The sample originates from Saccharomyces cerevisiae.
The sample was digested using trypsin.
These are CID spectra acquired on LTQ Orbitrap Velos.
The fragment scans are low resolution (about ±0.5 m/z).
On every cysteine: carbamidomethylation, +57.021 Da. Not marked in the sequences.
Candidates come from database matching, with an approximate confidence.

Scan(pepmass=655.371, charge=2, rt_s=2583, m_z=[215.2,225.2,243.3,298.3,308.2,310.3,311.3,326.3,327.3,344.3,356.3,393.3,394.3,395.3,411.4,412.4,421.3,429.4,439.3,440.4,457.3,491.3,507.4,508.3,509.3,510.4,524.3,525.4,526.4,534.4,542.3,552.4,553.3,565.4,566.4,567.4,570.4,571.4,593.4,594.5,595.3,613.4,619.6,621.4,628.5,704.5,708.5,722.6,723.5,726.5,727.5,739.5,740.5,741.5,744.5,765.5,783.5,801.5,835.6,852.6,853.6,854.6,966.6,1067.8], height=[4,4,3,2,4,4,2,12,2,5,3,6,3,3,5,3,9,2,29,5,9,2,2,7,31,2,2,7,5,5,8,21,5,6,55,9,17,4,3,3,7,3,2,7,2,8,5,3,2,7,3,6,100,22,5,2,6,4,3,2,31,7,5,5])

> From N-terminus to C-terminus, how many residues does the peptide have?
It has 12 residues.

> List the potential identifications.
ELTLLSSGPNLR(+10.01)
Confidence in the match: almost certain

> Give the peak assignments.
{"215.2": "a_2", "225.2": "b_2-H2O", "243.3": "b_2", "298.3": "y_2", "326.3": "b_3-H2O", "344.3": "b_3", "439.3": "b_4-H2O", "440.4": "b_4-H2O M+1", "457.3": "b_4", "491.3": "y_4-H2O", "509.3": "y_4", "510.4": "y_4 M+1", "542.3": "a_5", "552.4": "b_5-H2O", "553.3": "b_5-H2O M+1", "566.4": "y_5", "567.4": "y_5 M+1", "570.4": "b_5", "571.4": "b_5 M+1", "726.5": "b_7-H2O", "727.5": "b_7-H2O M+1", "740.5": "y_7", "741.5": "y_7 M+1", "744.5": "b_7", "783.5": "b_8-H2O", "801.5": "b_8", "835.6": "y_8-H2O", "853.6": "y_8", "854.6": "y_8 M+1", "966.6": "y_9"}